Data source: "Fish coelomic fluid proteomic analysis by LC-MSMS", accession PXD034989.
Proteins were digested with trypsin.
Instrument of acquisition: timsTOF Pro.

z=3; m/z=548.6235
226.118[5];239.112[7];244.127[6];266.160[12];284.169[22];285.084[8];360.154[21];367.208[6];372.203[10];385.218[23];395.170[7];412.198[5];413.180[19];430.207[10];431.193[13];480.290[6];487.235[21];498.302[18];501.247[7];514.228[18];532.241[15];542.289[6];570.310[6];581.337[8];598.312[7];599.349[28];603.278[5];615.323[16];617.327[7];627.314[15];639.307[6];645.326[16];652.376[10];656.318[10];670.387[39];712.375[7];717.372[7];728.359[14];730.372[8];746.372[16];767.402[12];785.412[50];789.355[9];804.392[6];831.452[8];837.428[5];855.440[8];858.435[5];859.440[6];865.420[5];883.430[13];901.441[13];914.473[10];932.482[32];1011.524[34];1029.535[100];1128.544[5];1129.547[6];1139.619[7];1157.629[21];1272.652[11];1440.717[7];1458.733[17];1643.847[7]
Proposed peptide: GKWDKPFDATLTHK (very high, 99%)
Theoretical neutral mass: 1642.8467 Da | Matched intensity: 71% | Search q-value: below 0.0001 | Neutral mass: 1642.849 Da
Fragment matches:
1029.535 y9
785.412 y7
670.387 y6
1011.524 y9-H2O
932.482 y8
599.349 y5
385.218 y3
284.169 y2
1157.629 y10
360.154 int PFD
498.302 y4
1458.733 y12
615.323 b5
645.326 int PFDATL
532.241 int PFDAT
431.193 int PFDA
767.402 y7-H2O
266.160 y2-H2O
1272.652 y11
430.207 int KWD
914.473 y8-H2O
372.203 b3
652.376 y6-H2O
831.452 a7
581.337 y5-H2O
1643.847 p
1440.717 y12-H2O
239.112 int TH
1139.619 y10-H2O
712.375 b6
1129.547 b10-H2O isotope
859.440 b7
480.290 y4-H2O
244.127 int DK
570.310 y10-H2O 2+
367.208 y3-H2O
1128.544 b10-H2O